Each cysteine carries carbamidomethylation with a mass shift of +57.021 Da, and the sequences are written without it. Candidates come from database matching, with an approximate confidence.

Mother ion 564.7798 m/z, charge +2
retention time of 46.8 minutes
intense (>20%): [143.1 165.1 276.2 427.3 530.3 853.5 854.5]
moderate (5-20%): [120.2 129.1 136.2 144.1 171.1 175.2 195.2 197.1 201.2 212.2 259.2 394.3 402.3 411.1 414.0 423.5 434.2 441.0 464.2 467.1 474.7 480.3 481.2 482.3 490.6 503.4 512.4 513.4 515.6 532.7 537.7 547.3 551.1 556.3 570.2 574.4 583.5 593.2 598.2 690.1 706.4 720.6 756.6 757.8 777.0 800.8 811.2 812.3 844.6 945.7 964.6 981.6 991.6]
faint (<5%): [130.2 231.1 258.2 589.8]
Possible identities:
1. M(ox)QPYIFGTR (prob. 0.98)
Calculated monoisotopic mass: 1127.5434 Da
Error: +1.5 ppm
Matched intensity: 34%
Bond coverage: 5 of 8
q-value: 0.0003
Species: Methylorubrum extorquens
Stretches of unproven order: Y4-I5, F6-T8
Fragment assignments: 175.2: y1, 480.3: y4, 756.6: y6, 853.5: y7, 427.3: y7++, 981.6: y8, 964.6: y8-NH3, 259.2: b2-NH3 or y2-NH3, 276.2: b2 or y2, 136.2: imm Y, 854.5: y7 M+1

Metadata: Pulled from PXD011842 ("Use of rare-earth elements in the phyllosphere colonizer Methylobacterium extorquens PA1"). Sample origin: Methylorubrum extorquens PA1. Recorded for this sample: strain: PA1; material: bacterial cells. Digestion of the proteins employed trypsin. Mass spectrometer Orbitrap Fusion, fragmentation HCD. Fragment tolerance: 0.5 m/z.